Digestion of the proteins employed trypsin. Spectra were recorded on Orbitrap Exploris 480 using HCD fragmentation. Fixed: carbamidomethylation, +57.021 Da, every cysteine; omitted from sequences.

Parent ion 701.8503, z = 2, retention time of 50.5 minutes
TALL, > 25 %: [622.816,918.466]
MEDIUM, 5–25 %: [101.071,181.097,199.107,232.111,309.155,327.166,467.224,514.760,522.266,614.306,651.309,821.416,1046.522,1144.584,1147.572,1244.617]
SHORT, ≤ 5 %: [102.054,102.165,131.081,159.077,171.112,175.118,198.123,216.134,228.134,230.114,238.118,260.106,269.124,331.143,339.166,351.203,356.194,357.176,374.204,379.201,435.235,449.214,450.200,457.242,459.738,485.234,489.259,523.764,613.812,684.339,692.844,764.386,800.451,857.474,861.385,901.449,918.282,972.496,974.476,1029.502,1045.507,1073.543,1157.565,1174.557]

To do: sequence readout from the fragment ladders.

The precursor ion at m/z 701.8503 carries charge 2+, so its neutral mass is 1401.686 Da.

Here is the y series, read from the C-terminus and starting from water plus a proton (19.018):
y1 175.118: +156.100 = R
y3 435.235: +260.117 = perhaps L/I + M(+15.99), or P + Y (order unknown)
y4 522.266: +87.031 = S
y5 651.309: +129.043 = E
y6 764.386: +113.077 = L/I
y7 821.416: +57.030 = G
y8 918.466: +97.050 = P
y9 1046.522: +128.056 = Q
y10 1147.572: +101.050 = T
y11 1244.617: +97.045 = P
Step from the final y ion to the whole peptide (MH+): 158.08 = perhaps A + S, or G + T (order unknown)

From a start of one proton (1.007), the b ions read from the N-terminal end:
b2 159.077: +158.070 = perhaps A + S, or G + T (order unknown)
b4 357.176: +198.099 = perhaps P + T (order unknown)
b5 485.234: +128.058 = Q

Reading, N- to C-terminus: [158.070 Da]PTQPGLES[260.117 Da]R (unresolved stretches are given as masses). Each L may be isoleucine.

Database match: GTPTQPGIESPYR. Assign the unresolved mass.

- GT: calculated 158.069, observed 158.070
- PY: calculated 260.116, observed 260.117
Whole peptide: calculated 1401.689 Da, measured 1401.686.

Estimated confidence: 0.99
Fragment matches:
Q immonium 101.071
E immonium 102.054
a2 131.081
b2 159.077
GI internal 171.112
y1 175.118
TP-H2O internal 181.097
TP internal 199.107
a3 228.134
TQ internal 230.114
b3-H2O 238.118
PTQ-H2O internal 309.155
PTQ internal 327.166
b4-H2O 339.166
b4 357.176
y3 435.235
a5 457.242
y8 2+ 459.738
b5-H2O 467.224
b5 485.234
y9-H2O 2+ 514.760
y4 522.266
y9 2+ 523.764
y11-H2O 2+ 613.812
y11-NH3 2+ 614.306
y11 2+ 622.816
y5 651.309
p-H2O 2+ 692.844
y6 764.386
y7 821.416
y8 918.466
y9-NH3 1029.502
y9 1046.522
y10 1147.572
y11 1244.617
Looks chimeric with: CVATDGPGTGEVLK, charge 2, m/z 702.34; its peaks: b2 260.106, b3 331.143, y8 800.451, y9 857.474, y10 972.496, y11 1073.543, y12 1144.584